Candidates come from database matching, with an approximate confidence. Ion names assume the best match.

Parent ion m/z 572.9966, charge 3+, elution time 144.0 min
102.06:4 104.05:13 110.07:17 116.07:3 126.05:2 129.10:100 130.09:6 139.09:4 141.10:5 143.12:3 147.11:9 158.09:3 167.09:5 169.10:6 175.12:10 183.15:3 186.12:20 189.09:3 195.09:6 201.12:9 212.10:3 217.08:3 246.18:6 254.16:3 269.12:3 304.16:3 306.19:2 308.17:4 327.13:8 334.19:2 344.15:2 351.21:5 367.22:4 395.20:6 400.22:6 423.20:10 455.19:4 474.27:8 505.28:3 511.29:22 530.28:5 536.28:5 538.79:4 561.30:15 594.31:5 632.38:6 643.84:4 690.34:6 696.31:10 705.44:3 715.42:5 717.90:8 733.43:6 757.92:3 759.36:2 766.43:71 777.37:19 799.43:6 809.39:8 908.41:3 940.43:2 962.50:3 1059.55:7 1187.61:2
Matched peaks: 147.11 [y1], 246.18 [y2], 799.43 [y7], 400.22 [y7^2+], 717.90 [y13^2+], 766.43 [y14^2+], 511.29 [y14^3+], 186.12 [b2], 129.10 [y1-18], 130.09 [y1-17], 757.92 [y14-17^2+], 169.10 [b2-17], 327.13 [internal PND], 351.21 [internal PPR], 455.19 [internal PNDQ], 632.38 [internal PPRPIA]
Peptide: GKPPRPIATPNDQVVK (confidence 0.90)
Modifications: none; Chemical formula: C76H129N23O22; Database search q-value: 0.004; Specificity: one end was not made by the enzyme

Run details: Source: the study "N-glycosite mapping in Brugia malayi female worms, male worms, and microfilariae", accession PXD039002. The analysed material came from Brugia malayi. Recorded for this sample: material: whole worms; time: adult male; treatment: PNGase F deglycosylation in 18O water; extract: total tryptic peptides (no enrichment). The enzyme used for digestion was trypsin. Note that the instrument was Q Exactive.